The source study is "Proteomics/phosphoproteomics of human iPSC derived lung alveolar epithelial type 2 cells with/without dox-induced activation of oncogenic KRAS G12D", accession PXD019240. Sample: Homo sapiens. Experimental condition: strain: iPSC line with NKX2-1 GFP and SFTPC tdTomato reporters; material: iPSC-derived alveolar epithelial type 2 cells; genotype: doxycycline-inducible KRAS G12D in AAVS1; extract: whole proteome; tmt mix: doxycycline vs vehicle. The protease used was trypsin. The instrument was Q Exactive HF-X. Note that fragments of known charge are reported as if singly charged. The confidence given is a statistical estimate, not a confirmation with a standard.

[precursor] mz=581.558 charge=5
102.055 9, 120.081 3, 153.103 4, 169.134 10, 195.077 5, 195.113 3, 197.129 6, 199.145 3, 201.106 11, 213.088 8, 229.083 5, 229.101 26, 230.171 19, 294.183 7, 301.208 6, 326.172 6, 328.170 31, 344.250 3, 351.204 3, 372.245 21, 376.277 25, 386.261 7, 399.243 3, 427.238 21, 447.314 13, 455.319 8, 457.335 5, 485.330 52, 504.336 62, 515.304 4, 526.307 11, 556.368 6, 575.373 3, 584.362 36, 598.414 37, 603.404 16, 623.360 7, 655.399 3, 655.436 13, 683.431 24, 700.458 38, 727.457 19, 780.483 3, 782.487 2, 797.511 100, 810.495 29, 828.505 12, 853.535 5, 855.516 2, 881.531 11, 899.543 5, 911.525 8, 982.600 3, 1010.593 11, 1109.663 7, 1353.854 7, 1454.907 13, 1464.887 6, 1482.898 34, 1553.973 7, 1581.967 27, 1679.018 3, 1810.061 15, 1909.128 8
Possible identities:
* [TMT6plex]-AAILETAPK[TMT6plex]EVPMVVVPPVGAK[TMT6plex]: confident
Chemical formula: C126[13C]12H234N27[15N]3O34S
Monoisotopic mass: 2902.7538 Da
Bonds covered: 19 of 21
Taxon: Homo sapiens
Order not fixed by the main ion series: P8-K9
Fragment ions: 102.055 (imm(E)) | 169.134 (internal VP-CO) | 195.113 (internal PP) | 197.129 (internal VP) | 199.145 (internal VV) | 201.106 (internal PM-CO) | 229.101 (internal PM) | 230.171 (intact tag) | 294.183 (internal VPP) | 301.208 (b1) | 326.172 (internal EVP) | 328.170 (internal VPM) | 344.250 (a2) | 351.204 (internal PPVG) | 372.245 (b2) | 376.277 (y1) | 427.238 (internal VPMV) | 447.314 (y2) | 455.319 (internal PK[TMT6plex]) | 457.335 (a3) | 485.330 (b3) | 504.336 (y3) | 526.307 (internal PMVVV) | 584.362 (internal PK[TMT6plex]E) | 598.414 (b4) | 603.404 (y4) | 623.360 (internal PMVVVP) | 655.399 (internal APK[TMT6plex]E) | 683.431 (y5-NH3) | 700.458 (y5) | 727.457 (b5) | 780.483 (y6-NH3) | 782.487 (b11-H2O(2+)) | 797.511 (y6) | 810.495 (b6-H2O) | 828.505 (b6) | 881.531 (b7-H2O) | 899.543 (b7) | 911.525 (internal PK[TMT6plex]EVPM) | 1353.854 (b9) | 1454.907 (a10) | 1464.887 (b10-H2O) | 1482.898 (b10) | 1553.973 (a11) | 1581.967 (b11) | 1679.018 (b12) | 1810.061 (b13) | 1909.128 (b14)